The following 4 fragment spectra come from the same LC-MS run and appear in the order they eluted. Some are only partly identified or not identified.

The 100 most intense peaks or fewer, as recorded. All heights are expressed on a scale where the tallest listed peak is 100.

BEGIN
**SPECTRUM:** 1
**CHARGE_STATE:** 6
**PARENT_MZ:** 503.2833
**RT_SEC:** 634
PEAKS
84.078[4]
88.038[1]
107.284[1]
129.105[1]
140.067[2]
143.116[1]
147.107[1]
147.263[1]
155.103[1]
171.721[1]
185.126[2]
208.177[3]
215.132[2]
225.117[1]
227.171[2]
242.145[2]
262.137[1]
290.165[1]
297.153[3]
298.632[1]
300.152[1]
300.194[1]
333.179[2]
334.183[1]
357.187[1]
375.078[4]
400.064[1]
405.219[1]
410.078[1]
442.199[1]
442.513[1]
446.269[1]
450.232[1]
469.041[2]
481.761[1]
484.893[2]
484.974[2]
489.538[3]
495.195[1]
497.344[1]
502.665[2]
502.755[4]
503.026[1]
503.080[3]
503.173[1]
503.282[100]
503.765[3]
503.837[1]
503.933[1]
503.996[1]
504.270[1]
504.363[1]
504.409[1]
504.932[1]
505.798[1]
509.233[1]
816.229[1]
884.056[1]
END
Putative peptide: unknown

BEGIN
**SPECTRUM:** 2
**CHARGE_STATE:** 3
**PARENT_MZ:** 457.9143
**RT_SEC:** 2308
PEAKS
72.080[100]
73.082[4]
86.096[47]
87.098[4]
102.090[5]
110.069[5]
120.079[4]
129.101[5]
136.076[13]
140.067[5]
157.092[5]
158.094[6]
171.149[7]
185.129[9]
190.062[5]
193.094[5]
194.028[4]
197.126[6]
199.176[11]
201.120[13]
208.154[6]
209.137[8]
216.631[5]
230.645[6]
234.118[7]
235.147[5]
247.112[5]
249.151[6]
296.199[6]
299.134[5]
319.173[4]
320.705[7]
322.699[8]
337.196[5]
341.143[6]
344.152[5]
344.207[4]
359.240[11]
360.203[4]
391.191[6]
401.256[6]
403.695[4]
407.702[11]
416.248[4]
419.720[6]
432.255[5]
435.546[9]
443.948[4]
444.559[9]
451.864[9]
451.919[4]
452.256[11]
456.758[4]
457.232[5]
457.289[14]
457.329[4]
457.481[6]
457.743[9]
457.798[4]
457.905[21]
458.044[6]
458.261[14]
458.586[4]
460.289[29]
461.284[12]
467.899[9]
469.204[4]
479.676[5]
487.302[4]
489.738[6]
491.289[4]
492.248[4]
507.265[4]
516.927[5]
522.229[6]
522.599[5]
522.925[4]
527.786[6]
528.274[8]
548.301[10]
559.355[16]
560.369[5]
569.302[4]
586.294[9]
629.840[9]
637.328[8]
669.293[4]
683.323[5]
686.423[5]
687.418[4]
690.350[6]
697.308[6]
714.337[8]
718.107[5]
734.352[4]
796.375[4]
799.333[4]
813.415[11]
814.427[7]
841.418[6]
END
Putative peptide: unidentified

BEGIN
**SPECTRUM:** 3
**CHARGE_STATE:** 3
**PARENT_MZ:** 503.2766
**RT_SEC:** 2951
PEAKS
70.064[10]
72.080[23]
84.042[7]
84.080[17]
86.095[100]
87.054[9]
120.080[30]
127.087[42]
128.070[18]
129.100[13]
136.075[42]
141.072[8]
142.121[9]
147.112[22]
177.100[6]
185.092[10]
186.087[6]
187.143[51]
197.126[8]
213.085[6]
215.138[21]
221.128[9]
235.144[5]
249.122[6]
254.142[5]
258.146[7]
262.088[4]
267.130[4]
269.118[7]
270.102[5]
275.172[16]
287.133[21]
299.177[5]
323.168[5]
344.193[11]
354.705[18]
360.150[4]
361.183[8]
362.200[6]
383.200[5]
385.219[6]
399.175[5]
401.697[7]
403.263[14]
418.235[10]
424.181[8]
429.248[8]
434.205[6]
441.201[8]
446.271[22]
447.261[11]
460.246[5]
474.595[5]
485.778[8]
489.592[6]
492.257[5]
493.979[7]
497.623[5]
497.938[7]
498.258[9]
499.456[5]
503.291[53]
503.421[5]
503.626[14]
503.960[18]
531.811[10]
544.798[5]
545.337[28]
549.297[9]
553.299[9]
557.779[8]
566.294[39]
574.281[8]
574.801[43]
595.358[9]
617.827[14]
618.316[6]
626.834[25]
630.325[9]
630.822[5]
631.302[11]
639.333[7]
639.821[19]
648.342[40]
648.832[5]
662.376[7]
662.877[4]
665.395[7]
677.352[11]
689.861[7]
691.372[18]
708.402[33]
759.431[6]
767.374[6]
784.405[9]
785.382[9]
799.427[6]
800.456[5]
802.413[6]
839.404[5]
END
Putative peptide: unknown

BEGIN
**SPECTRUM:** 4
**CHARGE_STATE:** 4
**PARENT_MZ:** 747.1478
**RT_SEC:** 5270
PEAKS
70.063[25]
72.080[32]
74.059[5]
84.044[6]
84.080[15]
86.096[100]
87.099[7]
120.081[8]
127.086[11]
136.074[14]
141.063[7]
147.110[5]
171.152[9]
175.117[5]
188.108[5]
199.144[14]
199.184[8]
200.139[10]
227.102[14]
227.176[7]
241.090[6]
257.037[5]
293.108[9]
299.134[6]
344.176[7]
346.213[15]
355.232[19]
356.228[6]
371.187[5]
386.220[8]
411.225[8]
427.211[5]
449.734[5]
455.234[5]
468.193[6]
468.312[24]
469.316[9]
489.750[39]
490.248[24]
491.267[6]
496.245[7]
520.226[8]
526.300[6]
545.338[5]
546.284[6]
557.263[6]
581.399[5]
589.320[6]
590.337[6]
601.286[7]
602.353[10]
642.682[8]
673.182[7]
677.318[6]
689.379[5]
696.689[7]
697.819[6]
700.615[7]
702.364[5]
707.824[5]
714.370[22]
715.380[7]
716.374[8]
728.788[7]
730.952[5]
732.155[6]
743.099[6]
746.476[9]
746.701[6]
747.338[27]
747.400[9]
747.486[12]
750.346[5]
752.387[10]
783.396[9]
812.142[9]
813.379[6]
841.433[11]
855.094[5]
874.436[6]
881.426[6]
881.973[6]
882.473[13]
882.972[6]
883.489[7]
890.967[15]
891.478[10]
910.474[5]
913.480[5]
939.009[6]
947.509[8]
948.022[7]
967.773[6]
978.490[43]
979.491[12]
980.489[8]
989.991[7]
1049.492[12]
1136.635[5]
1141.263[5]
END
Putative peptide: unassigned

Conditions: Species of origin: Morus alba. Lyophilized cells washed, phenol protein extraction, methanol/ammonium acetate precipitation, trypsin digestion, C18 cleanup; Agilent 1290 UHPLC with AdvanceBio Peptide mapping column, 3-40% ACN gradient, 6550 iFunnel Q-TOF, Auto MS/MS top 20, label-free. Sample conditions: material: suspension culture cells; extract: total protein, phenol extraction, tryptic digest. Proteins were digested with trypsin. Spectra were recorded on 6550 iFunnel Q-TOF LC/MS using CID fragmentation.